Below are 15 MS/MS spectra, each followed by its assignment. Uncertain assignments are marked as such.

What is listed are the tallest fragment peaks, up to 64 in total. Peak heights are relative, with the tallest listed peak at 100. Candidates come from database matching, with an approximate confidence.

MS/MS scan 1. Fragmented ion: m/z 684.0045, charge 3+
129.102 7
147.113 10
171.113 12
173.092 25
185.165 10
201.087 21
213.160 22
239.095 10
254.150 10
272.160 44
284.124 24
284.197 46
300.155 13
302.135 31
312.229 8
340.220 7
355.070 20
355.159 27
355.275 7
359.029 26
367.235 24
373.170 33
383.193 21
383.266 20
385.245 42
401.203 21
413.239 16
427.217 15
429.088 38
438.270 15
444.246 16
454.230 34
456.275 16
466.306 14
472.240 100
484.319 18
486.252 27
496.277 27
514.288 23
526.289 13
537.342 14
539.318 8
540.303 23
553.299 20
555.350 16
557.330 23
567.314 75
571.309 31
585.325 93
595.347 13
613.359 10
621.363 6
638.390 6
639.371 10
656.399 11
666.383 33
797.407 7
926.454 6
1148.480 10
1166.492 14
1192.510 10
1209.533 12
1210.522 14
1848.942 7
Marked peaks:
147.113  y1 +K
797.407  y7
1210.522  y10 +PYE(al)
201.087  b2 +AE
302.135  b3 +T
373.170  b4 +A
472.240  b5 +V
585.325  b6 +L
129.102  y1-18
1192.510  y10-18
284.124  b3-18
355.159  b4-18
454.230  b5-18
567.314  b6-18
666.383  b7-18
173.092  a2
444.246  a5
557.330  a6
254.150  internal GVP
272.160  internal TAV
284.197  internal AVL
312.229  internal VLV
383.266  internal AVLV
385.245  internal TAVL
401.203  internal ETAV
Top hit: AETAVLVGVPYEASTEYVK and an aluminium ion in place of three protons (+23.958 Da), position not fixed by the fragments (possible, 40%)

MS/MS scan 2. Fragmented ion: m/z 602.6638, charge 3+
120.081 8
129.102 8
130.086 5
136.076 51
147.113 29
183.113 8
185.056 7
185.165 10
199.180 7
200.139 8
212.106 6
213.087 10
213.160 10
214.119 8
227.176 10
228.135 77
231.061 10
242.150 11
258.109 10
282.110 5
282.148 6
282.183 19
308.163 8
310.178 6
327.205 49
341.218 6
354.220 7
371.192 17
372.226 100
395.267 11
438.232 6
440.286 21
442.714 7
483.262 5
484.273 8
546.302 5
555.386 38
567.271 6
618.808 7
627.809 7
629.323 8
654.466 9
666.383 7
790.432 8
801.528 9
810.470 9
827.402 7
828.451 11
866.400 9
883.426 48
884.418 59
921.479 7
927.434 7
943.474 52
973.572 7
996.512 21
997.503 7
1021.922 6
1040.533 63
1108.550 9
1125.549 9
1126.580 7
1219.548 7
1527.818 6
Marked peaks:
147.113  y1 +K
372.226  y4 +PGA
629.323  y6 +QE
883.426  y9 +GQS(-h2o)
996.512  y10 +I
1125.549  y11 +E
228.135  b2 +LN
327.205  b3 +V
440.286  b4 +L
810.470  b7 +LQE
129.102  y1-18
130.086  y1-17
483.262  y5-18
866.400  y9-17
310.178  b3-17
200.139  a2
185.165  internal VL-28
199.180  internal LL-28
213.160  internal VL
214.119  internal NV
227.176  internal LL
242.150  internal LQ
258.109  internal QE
371.192  internal LQE
484.273  internal LLQE
Top hit: LNVLLQEIGQS(-h2o)QEPGAK (likely, 75%); else LNVLLQEIGQSQE(-h2o)PGAK (unlikely, 10%)
The site of the modification is ambiguous.

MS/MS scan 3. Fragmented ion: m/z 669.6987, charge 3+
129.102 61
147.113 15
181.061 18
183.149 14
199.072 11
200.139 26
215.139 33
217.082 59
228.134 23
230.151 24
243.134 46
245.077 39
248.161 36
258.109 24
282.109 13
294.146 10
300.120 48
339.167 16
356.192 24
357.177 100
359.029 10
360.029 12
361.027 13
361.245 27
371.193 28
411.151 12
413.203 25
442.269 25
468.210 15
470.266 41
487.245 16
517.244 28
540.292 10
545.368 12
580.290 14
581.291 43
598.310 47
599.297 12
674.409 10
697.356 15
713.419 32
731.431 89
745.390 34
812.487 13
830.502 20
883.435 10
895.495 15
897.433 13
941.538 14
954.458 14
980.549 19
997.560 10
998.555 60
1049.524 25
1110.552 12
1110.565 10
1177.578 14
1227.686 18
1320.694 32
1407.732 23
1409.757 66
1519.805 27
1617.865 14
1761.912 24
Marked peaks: no ion series assigned
Top hit: none found

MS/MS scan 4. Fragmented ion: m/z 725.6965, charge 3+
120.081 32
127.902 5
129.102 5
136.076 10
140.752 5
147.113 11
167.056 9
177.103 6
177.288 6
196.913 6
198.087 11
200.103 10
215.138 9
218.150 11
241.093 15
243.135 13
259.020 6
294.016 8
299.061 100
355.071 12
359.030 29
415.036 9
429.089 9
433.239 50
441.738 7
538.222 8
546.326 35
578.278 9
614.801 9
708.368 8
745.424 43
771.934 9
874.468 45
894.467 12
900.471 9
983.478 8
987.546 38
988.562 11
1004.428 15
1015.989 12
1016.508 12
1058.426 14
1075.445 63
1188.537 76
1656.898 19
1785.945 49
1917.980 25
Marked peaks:
147.113  y1 +K
218.150  y2 +A
433.239  y4 +SQ
546.326  y5 +L
745.424  y7 +AQ
874.468  y8 +E
987.546  y9 +L
1656.898  y15
1785.945  y16 +E
1004.428  b8
1075.445  b9 +A
538.222  b9^2+
1188.537  b10 +I
129.102  y1-18
241.093  b2-18
1058.426  b9-17
200.103  internal AQ
215.138  internal LE-28
243.135  internal LE
Top hit: (carb)-TNMEDDRVAILEAQLSQAK (probable, 90%)
Modifications: carbamylation on the N-terminus

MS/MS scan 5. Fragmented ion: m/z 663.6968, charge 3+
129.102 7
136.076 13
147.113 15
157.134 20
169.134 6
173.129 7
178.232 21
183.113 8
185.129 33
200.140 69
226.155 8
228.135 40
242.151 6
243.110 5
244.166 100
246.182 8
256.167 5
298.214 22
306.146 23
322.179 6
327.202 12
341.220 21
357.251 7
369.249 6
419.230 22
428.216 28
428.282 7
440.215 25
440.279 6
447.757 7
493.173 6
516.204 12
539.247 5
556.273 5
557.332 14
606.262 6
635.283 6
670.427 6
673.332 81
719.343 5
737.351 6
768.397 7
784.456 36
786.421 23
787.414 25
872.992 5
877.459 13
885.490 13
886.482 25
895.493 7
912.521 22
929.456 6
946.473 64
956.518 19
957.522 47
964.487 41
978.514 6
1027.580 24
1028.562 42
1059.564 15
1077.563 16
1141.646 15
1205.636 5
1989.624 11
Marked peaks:
147.113  y1 +K
244.166  y2 +P
357.251  y3 +I
428.282  y4 +A
557.332  y5 +E
784.456  y7 +NI
912.521  y8 +Q
768.397  y14^2+
228.135  b2 +NL
341.220  b3 +I
877.459  b8
964.487  b9 +S
1077.563  b10 +I
1205.636  b11 +Q
129.102  y1-18
226.155  y2-18
327.202  y6-17^2+
895.493  y8-17
447.757  y8-18^2+
946.473  b9-18
1059.564  b10-18
200.140  a2
157.134  internal AI-28
185.129  internal AI
242.151  internal IQ
243.110  internal QN
428.216  internal NIEA
Top hit: NLIIHNN(deam)GSIQNIEAIPK (likely, 80%); else NLIIHN(deam)NGSIQNIEAIPK (unlikely, 15%)
The site of the modification is ambiguous.
Protein: Ribonucleoside-diphosphate reductase (LOC113497121, A0A7E5VVK6) | Residues: 664-681

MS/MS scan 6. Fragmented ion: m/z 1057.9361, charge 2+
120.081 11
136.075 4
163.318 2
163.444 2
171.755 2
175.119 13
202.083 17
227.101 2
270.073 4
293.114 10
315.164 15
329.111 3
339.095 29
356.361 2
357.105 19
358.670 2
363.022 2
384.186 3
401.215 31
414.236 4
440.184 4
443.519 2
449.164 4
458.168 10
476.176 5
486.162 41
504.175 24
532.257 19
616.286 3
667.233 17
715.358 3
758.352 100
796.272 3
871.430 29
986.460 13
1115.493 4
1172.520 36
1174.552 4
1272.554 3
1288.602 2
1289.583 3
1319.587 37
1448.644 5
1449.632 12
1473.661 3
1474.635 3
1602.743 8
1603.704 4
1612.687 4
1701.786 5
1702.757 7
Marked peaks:
175.119  y1 +R
401.215  y3 +PE
532.257  y4 +M
758.352  y6 +PE
871.430  y7 +I
986.460  y8 +D
1115.493  y9 +E
1172.520  y10 +G
1319.587  y11 +F
1448.644  y12 +E
270.073  b3 +D(-h2o)DG
357.105  b4 +S
504.175  b5 +F
667.233  b6 +Y
796.272  b7 +E
384.186  y3-17
339.095  b4-18
486.162  b5-18
329.111  a4
476.176  a5
227.101  internal PE
293.114  internal YE
440.184  internal FYE
449.164  internal FGED
120.081  Imm-F
136.075  Imm-Y
Top hit: D(-h2o)DGSFYEFGEDIPEMPER (possible, 40%); else DD(-h2o)GSFYEFGEDIPEMPER (possible, 40%); else DDGS(-h2o)FYEFGEDIPEMPER (unlikely, 10%)
The site of the modification is ambiguous.
Protein: Asparagine--tRNA ligase, cytoplasmic (LOC113503013, A0A7E5WIQ6) | Residues: 414-431

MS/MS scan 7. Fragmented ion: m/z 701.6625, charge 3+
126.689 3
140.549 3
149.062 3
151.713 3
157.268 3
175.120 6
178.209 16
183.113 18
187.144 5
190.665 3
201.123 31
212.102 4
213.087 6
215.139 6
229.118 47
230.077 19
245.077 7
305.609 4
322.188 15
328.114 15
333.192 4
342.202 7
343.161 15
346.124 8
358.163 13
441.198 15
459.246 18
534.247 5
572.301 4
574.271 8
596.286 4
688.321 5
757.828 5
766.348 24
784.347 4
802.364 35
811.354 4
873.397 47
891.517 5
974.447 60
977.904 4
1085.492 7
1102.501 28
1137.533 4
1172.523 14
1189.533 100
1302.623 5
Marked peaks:
175.120  y1 +R
322.188  y2 +F
459.246  y3 +H
574.271  y4 +D
688.321  y5 +N
802.364  y6 +N
873.397  y7 +A
974.447  y8 +T
1102.501  y9 +Q
1189.533  y10 +S
1302.623  y11 +L
766.348  y13^2+ +DN
229.118  b2 +LN(deam)
358.163  b3 +E
572.301  b5 +TI
1085.492  y9-17
1172.523  y10-17
757.828  y13-17^2+
441.198  b4-18
784.347  b7-17
201.123  a2
187.144  internal TI-28
215.139  internal TI
230.077  internal DN
245.077  internal N(deam)E
328.114  internal N(deam)ET-18
343.161  internal IDN
346.124  internal N(deam)ET
Top hit: LN(deam)ETIDNLSQTANNDHFR (confident, 98%)
Modifications: deamidation on N2 | Protein: Synaptosomal-associated protein 29 (LOC113503064, A0A7E5WKM0) | Residues: 163-180

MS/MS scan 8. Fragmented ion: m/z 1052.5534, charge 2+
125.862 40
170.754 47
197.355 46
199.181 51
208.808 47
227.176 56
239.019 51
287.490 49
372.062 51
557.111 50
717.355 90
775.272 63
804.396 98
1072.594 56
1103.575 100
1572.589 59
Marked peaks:
717.355  y6
804.396  y7 +S
1103.575  y10 +SLV
227.176  b2 +LL
199.181  a2
Top hit: LLVN(deam)GQDFISLVSPDNMLK (possible, 55%)

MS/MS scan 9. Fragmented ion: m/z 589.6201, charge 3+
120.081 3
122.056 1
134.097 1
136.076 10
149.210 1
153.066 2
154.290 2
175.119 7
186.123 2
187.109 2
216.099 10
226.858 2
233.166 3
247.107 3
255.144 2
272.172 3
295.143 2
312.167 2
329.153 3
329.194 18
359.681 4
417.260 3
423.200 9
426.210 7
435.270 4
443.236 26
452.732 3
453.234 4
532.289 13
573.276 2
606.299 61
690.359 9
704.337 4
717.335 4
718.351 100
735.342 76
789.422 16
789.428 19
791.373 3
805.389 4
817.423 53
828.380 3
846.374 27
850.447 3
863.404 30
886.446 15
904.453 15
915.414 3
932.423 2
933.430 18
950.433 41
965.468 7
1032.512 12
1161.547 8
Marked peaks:
175.119  y1 +R
272.172  y2 +P
329.194  y3 +G
443.236  y4 +N
606.299  y5 +Y
735.342  y6 +E
863.404  y7 +Q
950.433  y8 +S
417.260  b3 +IFR
532.289  b4 +N(deam)
718.351  b6 +GE
359.681  b6^2+
817.423  b7 +V
904.453  b8 +S
452.732  b8^2+
1032.512  b9 +Q
1161.547  b10 +E
255.144  y2-17
312.167  y3-17
426.210  y4-17
295.143  y5-17^2+
717.335  y6-18
846.374  y7-17
423.200  y7-18^2+
932.423  y8-18
886.446  b8-18
233.166  a2
690.359  a6
789.428  a7
187.109  internal VS
216.099  internal SQ
120.081  Imm-F
136.076  Imm-Y
Top hit: IFRN(deam)GEVSQEYNGPR (confident, 98%)
Modifications: deamidation on N4 | Protein: Protein disulfide-isomerase (LOC113501793, A0A7E5WEJ6) | Residues: 103-117

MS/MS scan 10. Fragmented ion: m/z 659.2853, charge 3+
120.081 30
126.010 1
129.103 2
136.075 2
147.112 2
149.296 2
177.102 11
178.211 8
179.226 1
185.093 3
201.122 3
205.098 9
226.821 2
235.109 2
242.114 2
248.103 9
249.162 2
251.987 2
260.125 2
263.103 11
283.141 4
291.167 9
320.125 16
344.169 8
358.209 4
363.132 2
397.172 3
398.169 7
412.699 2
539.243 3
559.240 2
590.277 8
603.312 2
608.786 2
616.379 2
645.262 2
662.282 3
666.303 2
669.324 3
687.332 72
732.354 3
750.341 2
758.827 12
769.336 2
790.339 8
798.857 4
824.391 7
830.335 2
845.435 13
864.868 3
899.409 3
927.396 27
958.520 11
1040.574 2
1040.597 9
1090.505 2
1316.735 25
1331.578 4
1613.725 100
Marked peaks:
147.112  y1 +K
291.167  y3 +GS
590.277  y6 +PSD
687.332  y7 +P
344.169  y7^2+
824.391  y8 +H
412.699  y8^2+
608.786  y11^2+ +TYQ
1331.578  y12 +D
666.303  y12^2+
758.827  y14^2+ +GQ
1613.725  y15 +P
864.868  y16^2+ +D
248.103  b2 +(carb)-GF
363.132  b3 +D
645.262  b6 +PGQ
129.103  y1-18
669.324  y7-18
798.857  y15-17^2+
185.093  internal PS
235.109  internal FD-28
263.103  internal FD
283.141  internal PGQ
397.172  internal PPSD
398.169  internal DPGQ
662.282  internal PGQDTY
120.081  Imm-F
136.075  Imm-Y
Top hit: (carb)-GFDPGQDTYQHPPSDGSK (likely, 80%)

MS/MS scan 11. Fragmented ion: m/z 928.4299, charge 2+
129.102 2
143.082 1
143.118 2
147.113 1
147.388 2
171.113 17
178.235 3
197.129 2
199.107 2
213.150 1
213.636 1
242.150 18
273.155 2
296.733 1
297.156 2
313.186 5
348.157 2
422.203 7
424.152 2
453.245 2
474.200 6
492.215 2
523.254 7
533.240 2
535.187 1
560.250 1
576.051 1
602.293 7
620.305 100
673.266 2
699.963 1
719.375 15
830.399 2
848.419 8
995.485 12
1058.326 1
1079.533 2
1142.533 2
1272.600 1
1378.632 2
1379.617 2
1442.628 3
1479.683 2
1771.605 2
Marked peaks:
147.113  y1 +K
422.203  y3 +GW(diox)
523.254  y4 +T
620.305  y5 +P
719.375  y6 +V
848.419  y7 +E
995.485  y8 +F
1142.533  y9 +M(ox)
1442.628  y12 +GNE
171.113  b2 +VA
242.150  b3 +A
313.186  b4 +A
129.102  y1-18
348.157  y2-17
602.293  y5-18
830.399  y7-18
1378.632  y12-64
1479.683  y13-64
453.245  b6-18
143.118  a2
143.082  internal AA
197.129  internal VP
199.107  internal PT
424.152  internal EM(ox)F
474.200  internal PTGW(diox)
Top hit: VAAATGNEM(ox)FEVPTGW(diox)K (probable, 90%)
Modifications: oxidation on M9 and dioxidation on W16 | Protein: phosphoglucomutase (alpha-D-glucose-1,6-bisphosphate-dependent) (LOC113503659, A0A7E5WL71) | Residues: 343-359

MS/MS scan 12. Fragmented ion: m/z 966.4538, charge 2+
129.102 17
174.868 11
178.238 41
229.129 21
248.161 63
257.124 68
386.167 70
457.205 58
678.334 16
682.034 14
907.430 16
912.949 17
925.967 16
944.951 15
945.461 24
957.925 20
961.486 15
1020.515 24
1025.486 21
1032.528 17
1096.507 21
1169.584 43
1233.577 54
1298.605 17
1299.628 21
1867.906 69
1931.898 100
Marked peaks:
248.161  y2 +TK
678.334  y6
1025.486  y9 +LSM(ox)
1096.507  y10 +A
1233.577  y11 +H
257.124  b3 +(carb)-GGV
386.167  b4 +E
457.205  b5 +A
907.430  b9
1020.515  b10 +L
129.102  y1-18
961.486  y9-64
1032.528  y10-64
1169.584  y11-64
229.129  a3
1931.898  p
Top hit: (carb)-GGVEALEHALSM(ox)ESDVTK (probable, 85%)
Modifications: carbamylation on the N-terminus and oxidation on M12 | Protein: Ferritin heavy chain (Fer1HCH, A0A7E5WTY7) | Residues: 124-141

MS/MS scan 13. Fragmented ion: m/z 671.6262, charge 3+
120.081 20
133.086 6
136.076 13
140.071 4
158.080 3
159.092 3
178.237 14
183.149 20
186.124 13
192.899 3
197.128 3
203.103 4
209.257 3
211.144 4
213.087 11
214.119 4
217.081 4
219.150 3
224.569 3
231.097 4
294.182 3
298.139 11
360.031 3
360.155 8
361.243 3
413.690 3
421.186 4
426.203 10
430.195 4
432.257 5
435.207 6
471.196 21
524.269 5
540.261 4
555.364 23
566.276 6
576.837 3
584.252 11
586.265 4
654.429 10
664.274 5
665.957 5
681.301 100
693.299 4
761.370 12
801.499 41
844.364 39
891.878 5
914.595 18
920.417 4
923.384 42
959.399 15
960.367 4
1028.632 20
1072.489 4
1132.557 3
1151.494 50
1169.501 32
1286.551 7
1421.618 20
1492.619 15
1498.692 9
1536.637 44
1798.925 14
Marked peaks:
421.186  y3 +MRD
584.252  y4 +Y
681.301  y5 +P
844.364  y6 +Y
959.399  y7 +D
1536.637  y12
891.878  y14^2+ +FV
231.097  b2 +ET
1169.501  b10
664.274  y5-17
471.196  y7-18^2+
213.087  b2-18
360.155  b3-18
923.384  b8-18
1151.494  b10-18
203.103  a2
665.957  p-17^3+
183.149  internal PL-28
197.128  internal VP
211.144  internal PL
120.081  Imm-F
136.076  Imm-Y
Top hit: ETFVPLTDIDYPYMRD with a calcium ion in place of two protons (+37.947 Da); the site is not settled (probable, 90%)
Protein: Multifunctional fusion protein (LOC113493698, A0A7E5VGP8) | Residues: 551-566

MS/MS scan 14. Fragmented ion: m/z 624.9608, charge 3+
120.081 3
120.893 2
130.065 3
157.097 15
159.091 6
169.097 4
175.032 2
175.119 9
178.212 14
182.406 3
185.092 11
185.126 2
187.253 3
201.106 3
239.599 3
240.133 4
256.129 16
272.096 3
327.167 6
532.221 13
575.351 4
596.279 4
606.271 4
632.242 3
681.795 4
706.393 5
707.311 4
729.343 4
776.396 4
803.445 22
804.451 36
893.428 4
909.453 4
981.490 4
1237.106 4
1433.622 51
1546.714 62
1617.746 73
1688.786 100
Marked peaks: no ion series assigned
Top hit: unassigned

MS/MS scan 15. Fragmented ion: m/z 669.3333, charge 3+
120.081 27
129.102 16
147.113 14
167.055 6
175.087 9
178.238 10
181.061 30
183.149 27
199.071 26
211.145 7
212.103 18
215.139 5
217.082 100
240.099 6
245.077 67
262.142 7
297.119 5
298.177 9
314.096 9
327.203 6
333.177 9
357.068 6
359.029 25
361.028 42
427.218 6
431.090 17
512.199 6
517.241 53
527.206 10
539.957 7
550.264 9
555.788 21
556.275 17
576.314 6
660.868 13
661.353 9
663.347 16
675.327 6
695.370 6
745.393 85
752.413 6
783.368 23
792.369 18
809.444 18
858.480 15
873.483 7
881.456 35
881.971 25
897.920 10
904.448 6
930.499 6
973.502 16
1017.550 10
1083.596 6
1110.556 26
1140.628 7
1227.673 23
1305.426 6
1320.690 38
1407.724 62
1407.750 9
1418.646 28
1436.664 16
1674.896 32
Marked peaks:
147.113  y1 +K
262.142  y2 +D
333.177  y3 +A
745.393  y6 +PLW(ox)
858.480  y7 +I
973.502  y8 +D
1110.556  y9 +H
555.788  y9^2+
1320.690  y11 +PL
1407.724  y12 +S
809.444  y14^2+ +PI
1674.896  y15 +G
881.456  y16^2+ +S
245.077  b2 +DE
517.241  b10^2+
129.102  y1-18
695.370  y12-18^2+
314.096  b3-18
217.082  a2
183.149  internal PI-28
211.145  internal PI
298.177  internal PIS
576.314  internal PLHDI
Top hit: DESGPISPLHDIPLW(ox)ADK (likely, 65%); else DESGPISPLHDIP(ox)LWADK (unlikely, 10%)
The site of the modification is ambiguous.

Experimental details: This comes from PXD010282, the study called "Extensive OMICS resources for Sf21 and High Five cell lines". Species listed for the study: Spodoptera frugiperda and Trichoplusia ni. Enzyme: trypsin. The peak lists were processed by MaxQuant, which moves fragments of known charge to their 1+ m/z.